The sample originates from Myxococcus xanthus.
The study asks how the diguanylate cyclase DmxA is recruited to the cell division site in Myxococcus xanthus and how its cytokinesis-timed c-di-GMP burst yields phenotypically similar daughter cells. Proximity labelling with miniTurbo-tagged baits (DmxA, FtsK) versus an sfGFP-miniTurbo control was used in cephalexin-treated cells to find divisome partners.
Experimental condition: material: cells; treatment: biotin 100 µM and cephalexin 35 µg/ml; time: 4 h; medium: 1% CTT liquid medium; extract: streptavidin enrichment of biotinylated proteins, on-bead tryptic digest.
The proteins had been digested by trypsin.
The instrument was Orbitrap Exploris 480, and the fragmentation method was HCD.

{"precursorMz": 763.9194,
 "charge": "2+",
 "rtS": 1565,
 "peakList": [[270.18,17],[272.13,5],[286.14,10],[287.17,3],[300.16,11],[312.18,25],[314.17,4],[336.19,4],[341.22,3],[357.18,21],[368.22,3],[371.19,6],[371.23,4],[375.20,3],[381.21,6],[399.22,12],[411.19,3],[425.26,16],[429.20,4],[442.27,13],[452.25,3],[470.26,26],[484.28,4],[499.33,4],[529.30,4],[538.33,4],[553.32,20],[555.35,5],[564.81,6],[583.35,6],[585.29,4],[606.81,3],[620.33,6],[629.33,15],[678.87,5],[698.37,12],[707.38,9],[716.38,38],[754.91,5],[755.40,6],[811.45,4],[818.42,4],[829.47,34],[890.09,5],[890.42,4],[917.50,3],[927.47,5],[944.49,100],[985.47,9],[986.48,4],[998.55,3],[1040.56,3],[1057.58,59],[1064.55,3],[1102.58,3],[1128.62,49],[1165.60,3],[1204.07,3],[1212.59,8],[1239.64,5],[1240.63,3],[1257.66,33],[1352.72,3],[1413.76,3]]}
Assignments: 312.18 -> y2+; 425.26 -> y3+; 553.32 -> y4+; 716.38 -> y5+; 829.47 -> y6+; 944.49 -> y7+; 1057.58 -> y8+; 529.30 -> y8++; 1128.62 -> y9+; 564.81 -> y9++; 1257.66 -> y10+; 629.33 -> y10++; 678.87 -> y11++; 1413.76 -> y12+; 707.38 -> y12++; 270.18 -> b3+; 399.22 -> b4+; 470.26 -> b5+; 583.35 -> b6+; 698.37 -> b7+; 1102.58 -> b10+; 1352.72 -> b12+; 927.47 -> y7-NH3+; 1239.64 -> y10-H2O+; 1240.63 -> y10-NH3+; 620.33 -> y10-H2O++; 381.21 -> b4-H2O+; 452.25 -> b5-H2O+; 442.27 -> a5+; 555.35 -> a6+; 755.40 -> precursor-NH3++; 286.14 -> int GVE; 300.16 -> int VEA; 314.17 -> int EAI; 357.18 -> int GVEA
Best hit: LGVEAIDLYQIHR - 99%
Mods: none
Molecular formula: C69H111N19O20
Precursor mass error: -0.7 ppm
Intensity explained: 83%
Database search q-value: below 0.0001
Order taken from the database: none